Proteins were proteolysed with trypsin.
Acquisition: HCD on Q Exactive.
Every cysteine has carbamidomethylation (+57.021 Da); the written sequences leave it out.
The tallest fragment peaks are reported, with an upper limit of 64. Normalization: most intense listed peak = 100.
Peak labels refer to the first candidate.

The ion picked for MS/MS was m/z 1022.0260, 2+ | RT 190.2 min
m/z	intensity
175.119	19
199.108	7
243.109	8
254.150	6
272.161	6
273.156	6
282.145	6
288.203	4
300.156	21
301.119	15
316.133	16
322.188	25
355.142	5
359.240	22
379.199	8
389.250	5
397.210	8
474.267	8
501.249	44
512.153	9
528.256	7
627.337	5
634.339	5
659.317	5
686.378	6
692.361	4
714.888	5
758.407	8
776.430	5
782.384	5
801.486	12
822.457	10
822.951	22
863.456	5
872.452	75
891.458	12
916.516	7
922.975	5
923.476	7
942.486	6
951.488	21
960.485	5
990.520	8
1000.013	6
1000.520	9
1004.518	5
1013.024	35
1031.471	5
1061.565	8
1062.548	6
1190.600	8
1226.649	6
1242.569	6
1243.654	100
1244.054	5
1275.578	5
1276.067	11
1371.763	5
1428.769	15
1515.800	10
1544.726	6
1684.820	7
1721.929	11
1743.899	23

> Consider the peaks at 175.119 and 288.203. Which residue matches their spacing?
gap=113.084; residue=leucine or isoleucine (L/I); residue mass=113.084

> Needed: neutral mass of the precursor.
The calculation (m/z − 1.00728) × 2 returns 2042.037 Da.

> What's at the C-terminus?
It is arginine (R).

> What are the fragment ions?
1243.654 y11
872.452 y16²⁺
501.249 internal PMSGK
1013.024 prec-H2O²⁺
1743.899 y16
359.240 y3
951.488 y18²⁺
300.156 b3
175.119 y1
316.133 internal PMS
1428.769 y13
801.486 y7
1515.800 y14
758.407 y14²⁺
379.199 b4-H2O
474.267 y4
397.210 b4
1684.820 b16
923.476 y17²⁺ iso1
199.108 b2
916.516 y8
1242.569 b12
686.378 y12²⁺
282.145 b3-H2O
272.161 a3
273.156 internal SGK
942.486 y18-H2O²⁺
1371.763 y12
782.384 b8-H2O
922.975 y17²⁺
714.888 y13²⁺
288.203 y2

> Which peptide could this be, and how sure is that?
(+42.01)-VGTPMSGKPTEDTLIDALR (99%)

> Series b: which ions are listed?
b2, b3, b4, b12 and b16.

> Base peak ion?
The ion at m/z 1243.654 is y11, corresponding to the last 11 residues (PTEDTLIDALR), charge 1+.